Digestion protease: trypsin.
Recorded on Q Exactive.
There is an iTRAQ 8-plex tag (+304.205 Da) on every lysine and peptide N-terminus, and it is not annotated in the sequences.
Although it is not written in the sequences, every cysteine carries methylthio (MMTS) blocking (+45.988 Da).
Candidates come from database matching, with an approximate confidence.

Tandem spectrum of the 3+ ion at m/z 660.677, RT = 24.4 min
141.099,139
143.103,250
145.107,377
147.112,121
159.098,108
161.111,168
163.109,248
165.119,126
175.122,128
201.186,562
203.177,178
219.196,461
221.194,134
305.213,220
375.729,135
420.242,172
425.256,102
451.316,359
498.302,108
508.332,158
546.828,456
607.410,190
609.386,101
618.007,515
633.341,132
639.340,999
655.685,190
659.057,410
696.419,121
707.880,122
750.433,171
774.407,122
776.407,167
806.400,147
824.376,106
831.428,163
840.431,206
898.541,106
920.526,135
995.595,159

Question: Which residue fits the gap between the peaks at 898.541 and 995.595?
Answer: Delta = 97.054; match: proline (P) (residue mass 97.053).

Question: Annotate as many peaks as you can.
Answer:
cleaved tag: 305.213
b1: 420.242
y1: 451.316
y7^2: 498.302
y8^2: 546.828
y3: 607.410
b5-CH4SO: 824.376
y6: 898.541
y7: 995.595

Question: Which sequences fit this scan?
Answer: DM[+15.9949]SM[+15.9949]SPPGPHGVK
Posterior probability: 99%

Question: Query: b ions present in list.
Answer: b1.

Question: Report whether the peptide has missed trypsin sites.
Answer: Count: 0.

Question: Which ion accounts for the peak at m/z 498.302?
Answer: Identity of m/z 498.302: y7^2 - the last 7 residues (PGPHGVK), charge 2+.

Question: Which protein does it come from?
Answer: Aconitate hydratase (Lalb_Chr09g0321451, A0A6A4PYT0, Lupinus albus), residues 656 to 668 (not unique: other genes encoding it, 2).